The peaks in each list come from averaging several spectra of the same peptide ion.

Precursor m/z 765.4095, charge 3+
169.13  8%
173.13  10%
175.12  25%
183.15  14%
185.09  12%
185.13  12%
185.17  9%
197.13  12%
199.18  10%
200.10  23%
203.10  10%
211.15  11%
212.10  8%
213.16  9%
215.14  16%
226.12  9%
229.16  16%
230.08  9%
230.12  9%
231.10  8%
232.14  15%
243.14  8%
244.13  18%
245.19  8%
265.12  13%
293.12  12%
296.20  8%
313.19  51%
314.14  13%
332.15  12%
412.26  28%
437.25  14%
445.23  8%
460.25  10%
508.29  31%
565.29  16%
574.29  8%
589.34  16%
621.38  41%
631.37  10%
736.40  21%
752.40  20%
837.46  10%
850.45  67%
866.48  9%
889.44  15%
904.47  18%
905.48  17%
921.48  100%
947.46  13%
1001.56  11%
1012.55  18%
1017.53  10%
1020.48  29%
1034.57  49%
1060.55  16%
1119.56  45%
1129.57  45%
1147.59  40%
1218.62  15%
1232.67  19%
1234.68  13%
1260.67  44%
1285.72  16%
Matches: {"YEGNLRDVLSIIANDIAYVR": "99%"}
Formula: C102H164N28O32 | Bond coverage: 12 of 19 | Source protein: Uncharacterized protein YihM (yihM, P32134) | Protein's organism: Escherichia coli | Order taken from the database: Y1-E2, G3-V8, Y18-V19
Ions assigned:
169.13  8% (n/a)
173.13  10% (n/a)
175.12  25% (y1)
183.15  14% (n/a)
185.09  12% (n/a)
185.13  12% (internal IA)
185.17  9% (internal VL-CO)
197.13  12% (n/a)
199.18  10% (n/a)
200.10  23% (n/a)
203.10  10% (n/a)
211.15  11% (n/a)
212.10  8% (n/a)
213.16  9% (internal VL)
215.14  16% (n/a)
226.12  9% (n/a)
229.16  16% (n/a)
230.08  9% (internal ND)
230.12  9% (n/a)
231.10  8% (n/a)
232.14  15% (n/a)
243.14  8% (n/a)
244.13  18% (n/a)
245.19  8% (n/a)
265.12  13% (a2)
293.12  12% (b2)
296.20  8% (n/a)
313.19  51% (n/a)
314.14  13% (n/a)
332.15  12% (n/a)
412.26  28% (internal IIAN)
437.25  14% (y3)
445.23  8% (n/a)
460.25  10% (n/a)
508.29  31% (y4)
565.29  16% (b10-H2O++)
574.29  8% (b10++)
589.34  16% (n/a)
621.38  41% (y5)
631.37  10% (n/a)
736.40  21% (y6)
752.40  20% (n/a)
837.46  10% (n/a)
850.45  67% (y7)
866.48  9% (n/a)
889.44  15% (n/a)
904.47  18% (y8-NH3)
905.48  17% (y8-NH3 M+1)
921.48  100% (y8)
947.46  13% (b8)
1001.56  11% (y18++)
1012.55  18% (n/a)
1017.53  10% (n/a)
1020.48  29% (n/a)
1034.57  49% (y9)
1060.55  16% (b9)
1119.56  45% (n/a)
1129.57  45% (b10-H2O)
1147.59  40% (b10)
1218.62  15% (n/a)
1232.67  19% (a11)
1234.68  13% (y11)
1260.67  44% (b11)
1285.72  16% (n/a)

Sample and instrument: The sample material stems from Escherichia coli. How were the ions fragmented? By HCD.